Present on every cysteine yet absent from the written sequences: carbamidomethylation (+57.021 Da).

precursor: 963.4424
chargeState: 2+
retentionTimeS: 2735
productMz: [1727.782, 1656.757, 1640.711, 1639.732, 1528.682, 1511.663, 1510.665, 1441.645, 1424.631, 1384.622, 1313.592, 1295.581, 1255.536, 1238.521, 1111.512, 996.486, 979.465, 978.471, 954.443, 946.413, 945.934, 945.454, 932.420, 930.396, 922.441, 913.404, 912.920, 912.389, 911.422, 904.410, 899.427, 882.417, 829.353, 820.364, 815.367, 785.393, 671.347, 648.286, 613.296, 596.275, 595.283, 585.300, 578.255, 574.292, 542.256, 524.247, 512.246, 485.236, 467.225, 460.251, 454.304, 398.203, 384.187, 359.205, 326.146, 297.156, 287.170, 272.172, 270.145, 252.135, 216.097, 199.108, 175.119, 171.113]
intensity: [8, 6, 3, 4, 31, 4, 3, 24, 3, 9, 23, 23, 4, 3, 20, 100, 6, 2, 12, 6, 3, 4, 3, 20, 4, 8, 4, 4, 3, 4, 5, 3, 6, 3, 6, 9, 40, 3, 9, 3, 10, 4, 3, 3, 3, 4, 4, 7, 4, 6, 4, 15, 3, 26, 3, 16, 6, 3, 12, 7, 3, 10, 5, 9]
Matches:
- TPAQSGAW[Oxidation]DPNNPNTPSR [90%]
Modified residues: oxidation on W8
Monoisotopic mass: 1924.8664 Da
Intensity explained: 88%
Backbone bonds with an ion: 16 of 17
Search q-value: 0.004
Protein's organism: Homo sapiens
Stretches of unproven order: P16-S17
Explained peaks:
  171.113 a(2)+
  175.119 y(1)+
  199.108 b(2)+
  216.097 int. QS
  252.135 b(3)-H2O+
  270.145 b(3)+
  297.156 int. PAQ
  326.146 int. PNN
  359.205 y(3)+
  384.187 int. PAQS
  398.203 b(4)+
  460.251 y(4)+
  467.225 b(5)-H2O+
  485.236 b(5)+
  512.246 int. PAQSGA
  524.247 b(6)-H2O+
  542.256 b(6)+
  574.292 y(5)+
  585.300 a(7)+
  595.283 b(7)-H2O+
  613.296 b(7)+
  648.286 y(11)-H2O++
  671.347 y(6)+
  785.393 y(7)+
  815.367 b(8)+
  820.364 y(15)-NH3++
  899.427 y(8)+
  904.410 y(17)-NH3++
  912.389 b(9)-H2O+
  912.920 y(17)++
  930.396 b(9)+
  954.443 prec-H2O++
  978.471 y(9)-H2O+
  979.465 y(9)-NH3+
  996.486 y(9)+
  1111.512 y(10)+
  1255.536 b(12)+
  1295.581 y(11)-H2O+
  1313.592 y(11)+
  1384.622 y(12)+
  1424.631 y(13)-NH3+
  1441.645 y(13)+
  1510.665 y(14)-H2O+
  1511.663 y(14)-NH3+
  1528.682 y(14)+
  1727.782 y(16)+

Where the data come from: Sampled organism(s): Homo sapiens. The proteins were cleaved with trypsin. Acquisition details: instrument Q Exactive HF, fragmentation HCD.